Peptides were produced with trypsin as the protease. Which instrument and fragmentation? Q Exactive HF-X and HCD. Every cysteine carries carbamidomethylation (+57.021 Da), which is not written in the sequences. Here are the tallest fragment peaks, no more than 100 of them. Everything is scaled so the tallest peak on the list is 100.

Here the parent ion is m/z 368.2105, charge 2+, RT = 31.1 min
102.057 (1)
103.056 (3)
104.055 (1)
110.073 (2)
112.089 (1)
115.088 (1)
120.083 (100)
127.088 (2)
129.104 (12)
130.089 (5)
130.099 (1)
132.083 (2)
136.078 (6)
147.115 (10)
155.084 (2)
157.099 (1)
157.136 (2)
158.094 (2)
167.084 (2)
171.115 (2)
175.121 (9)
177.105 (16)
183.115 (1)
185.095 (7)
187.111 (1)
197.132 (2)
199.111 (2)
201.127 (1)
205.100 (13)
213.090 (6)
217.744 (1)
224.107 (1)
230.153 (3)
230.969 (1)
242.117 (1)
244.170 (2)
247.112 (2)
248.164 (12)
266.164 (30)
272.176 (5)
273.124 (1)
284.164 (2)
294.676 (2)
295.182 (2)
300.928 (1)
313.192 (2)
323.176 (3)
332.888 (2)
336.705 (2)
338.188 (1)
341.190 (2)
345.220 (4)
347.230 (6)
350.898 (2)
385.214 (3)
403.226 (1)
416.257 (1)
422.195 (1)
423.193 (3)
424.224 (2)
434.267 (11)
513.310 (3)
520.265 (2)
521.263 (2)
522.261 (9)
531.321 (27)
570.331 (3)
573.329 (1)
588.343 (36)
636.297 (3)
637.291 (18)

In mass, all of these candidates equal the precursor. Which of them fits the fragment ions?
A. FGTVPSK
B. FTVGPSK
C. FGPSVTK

Candidate C.

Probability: 99%
Peak labels:
- y1, 147.115
- y2, 248.164
- y3, 347.230
- y4, 434.267
- y5, 531.321
- y5²⁺, 266.164
- y6, 588.343
- y6²⁺, 294.676
- b2, 205.100
- y1-H2O, 129.104
- y1-NH3, 130.089
- y2-H2O, 230.153
- y4-H2O, 416.257
- y5-H2O, 513.310
- y6-H2O, 570.331
- a2, 177.105
- int. GP-CO, 127.088
- int. GP, 155.084
- int. PS-CO, 157.099
- int. PS-H2O, 167.084
- int. VT-H2O, 183.115
- int. PS, 185.095
- int. SV, 187.111
- int. VT, 201.127
- int. GPS-H2O, 224.107
- int. GPS, 242.117
- int. PSV, 284.164
- int. PSVT, 385.214
- Imm-F, 120.083